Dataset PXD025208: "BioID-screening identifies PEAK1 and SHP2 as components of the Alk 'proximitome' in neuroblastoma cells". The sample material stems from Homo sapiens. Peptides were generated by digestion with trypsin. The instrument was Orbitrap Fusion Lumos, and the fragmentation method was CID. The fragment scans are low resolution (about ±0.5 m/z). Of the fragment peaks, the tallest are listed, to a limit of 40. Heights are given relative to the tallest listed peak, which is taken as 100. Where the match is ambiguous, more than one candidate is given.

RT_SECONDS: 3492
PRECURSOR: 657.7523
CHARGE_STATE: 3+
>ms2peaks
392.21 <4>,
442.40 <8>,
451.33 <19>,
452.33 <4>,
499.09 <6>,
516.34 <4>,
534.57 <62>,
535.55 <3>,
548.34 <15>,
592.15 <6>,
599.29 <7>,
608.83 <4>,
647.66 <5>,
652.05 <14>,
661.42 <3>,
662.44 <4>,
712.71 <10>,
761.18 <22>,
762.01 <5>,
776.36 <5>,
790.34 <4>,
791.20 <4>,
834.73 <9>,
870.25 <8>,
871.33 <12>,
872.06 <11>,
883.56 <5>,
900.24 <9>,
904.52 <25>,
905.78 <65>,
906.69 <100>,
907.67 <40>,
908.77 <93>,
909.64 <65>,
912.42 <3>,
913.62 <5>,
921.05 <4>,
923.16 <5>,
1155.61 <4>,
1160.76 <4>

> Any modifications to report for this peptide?
Yes, it bears a TMTpro tag on the N-terminus, a TMTpro tag on K9 and a TMTpro tag on K10.

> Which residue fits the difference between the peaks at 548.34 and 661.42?
Delta = 113.08; match: leucine or isoleucine (L/I) (residue mass 113.08).

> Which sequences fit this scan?
- [TMTpro]-SGVIQDALK[TMTpro]K[TMTpro] - high

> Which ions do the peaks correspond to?
m/z 534.57: y4^2+
m/z 904.52: b6
m/z 761.18: b9^2+
m/z 451.33: y1
m/z 548.34: b3
m/z 652.05: precursor-H2O^3+
m/z 712.71: y7^2+
m/z 442.40: y2^2+
m/z 592.15: y5^2+
m/z 499.09: y3^2+
m/z 883.56: y2
m/z 452.33: y1 iso1
m/z 392.21: b1
m/z 661.42: b4

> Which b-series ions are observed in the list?
b1, b3, b4, b6 and b9.